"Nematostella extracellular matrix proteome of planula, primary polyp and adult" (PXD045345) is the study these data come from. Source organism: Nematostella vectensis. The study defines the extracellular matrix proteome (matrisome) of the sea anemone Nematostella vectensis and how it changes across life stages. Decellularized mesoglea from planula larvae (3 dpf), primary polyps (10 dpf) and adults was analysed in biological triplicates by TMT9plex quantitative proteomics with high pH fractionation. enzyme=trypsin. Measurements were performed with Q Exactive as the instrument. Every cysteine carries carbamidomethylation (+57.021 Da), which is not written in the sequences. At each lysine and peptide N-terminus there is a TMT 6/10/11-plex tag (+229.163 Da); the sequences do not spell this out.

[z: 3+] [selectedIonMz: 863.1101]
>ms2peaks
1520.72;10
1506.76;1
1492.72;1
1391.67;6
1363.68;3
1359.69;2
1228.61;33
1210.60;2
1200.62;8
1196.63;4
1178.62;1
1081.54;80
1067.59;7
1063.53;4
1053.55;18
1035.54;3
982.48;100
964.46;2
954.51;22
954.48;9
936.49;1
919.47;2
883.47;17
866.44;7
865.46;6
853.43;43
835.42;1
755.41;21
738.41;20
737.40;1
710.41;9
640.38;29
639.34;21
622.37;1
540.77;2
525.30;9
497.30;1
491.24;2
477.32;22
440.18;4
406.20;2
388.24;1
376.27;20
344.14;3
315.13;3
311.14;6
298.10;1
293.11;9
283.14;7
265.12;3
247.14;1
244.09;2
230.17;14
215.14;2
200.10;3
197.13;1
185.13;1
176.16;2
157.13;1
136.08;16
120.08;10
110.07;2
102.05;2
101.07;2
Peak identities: 376.27 y1 | 477.32 y2 | 640.38 y3 | 755.41 y4 | 883.47 y5 | 954.51 y6 | 1067.59 y7 | 1196.63 y8 | 1359.69 y9 | 1506.76 y10 | 388.24 b2 | 525.30 b3 | 639.34 b4 | 738.41 b5 | 853.43 b6 | 982.48 b7 | 1081.54 b8 | 1228.61 b9 | 1391.67 b10 | 1520.72 b11 | 622.37 y3-H2O | 737.40 y4-H2O | 865.46 y5-H2O | 866.44 y5-NH3 | 936.49 y6-H2O | 1178.62 y8-H2O | 835.42 b6-H2O | 964.46 b7-H2O | 1063.53 b8-H2O | 1210.60 b9-H2O | 497.30 a3 | 710.41 a5 | 954.48 a7 | 1053.55 a8 | 1200.62 a9 | 1363.68 a10 | 1492.72 a11 | 157.13 IA-CO internal | 185.13 IA internal | 200.10 AQ internal | 244.09 QD internal | 247.14 VF internal | 265.12 YT internal | 283.14 FY-CO internal | 293.11 YE internal | 311.14 FY internal | 315.13 AQD internal | 344.14 VDE internal | 406.20 YEI internal | 440.18 FYE internal | 101.07 imm. Q | 102.05 imm. E | 110.07 imm. H | 120.08 imm. F | 136.08 imm. Y | 230.17 intact tag
Proposed sequence: TGHNVDEVFYEIAQDYTK, 0.99
Elemental formula: C111[13C]8H177N25[15N]2O37
Monoisotopic mass: 2586.3008 Da
Precursor mass error: +3.0 ppm
Intensity explained: 98%
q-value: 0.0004
Organism: Nematostella vectensis
Order not fixed by the main ion series: T1-G2